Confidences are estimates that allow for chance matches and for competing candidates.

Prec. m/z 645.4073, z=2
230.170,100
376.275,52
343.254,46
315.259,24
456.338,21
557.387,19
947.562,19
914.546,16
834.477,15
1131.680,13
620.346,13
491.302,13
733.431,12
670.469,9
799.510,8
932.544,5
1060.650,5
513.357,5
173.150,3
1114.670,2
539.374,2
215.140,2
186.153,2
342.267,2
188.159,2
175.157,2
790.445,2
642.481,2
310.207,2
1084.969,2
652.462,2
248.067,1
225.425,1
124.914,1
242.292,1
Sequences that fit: {"(tmt)-LLTLEDK(tmt)": 0.99}
Mods: a TMT 6/10/11-plex tag on the N-terminus and a TMT 6/10/11-plex tag on K7; Theoretical neutral mass: 1288.8008 Da; Error: -0.6 ppm; Share of listed intensity explained: 87%; Cleavages seen: 6 of 6; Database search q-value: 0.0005; From protein: Tyrosine-protein kinase SYK (SYK, P43405); Residues: 369-375; Observed mass: 1288.800 Da; Order taken from the database: none
Ions assigned: 215.14 is int(LT), 230.17 is intact tag, 315.26 is a1, 343.25 is b1, 376.28 is y1, 456.34 is b2, 491.30 is y2, 539.37 is b3-H2O, 557.39 is b3, 620.35 is y3, 652.46 is b4-H2O, 670.47 is b4, 733.43 is y4, 799.51 is b5, 834.48 is y5, 914.55 is b6, 947.56 is y6

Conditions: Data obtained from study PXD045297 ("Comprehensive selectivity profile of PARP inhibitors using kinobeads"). Species: Homo sapiens. Lysate mix (HEK293, K-562, placenta, HepG2) incubated with kinobeads and inhibitor dose series (30 uM start, 5-fold dilution); TMT labelled, no offline fractionation, Orbitrap LC-MS/MS. Proteolytic enzyme: trypsin.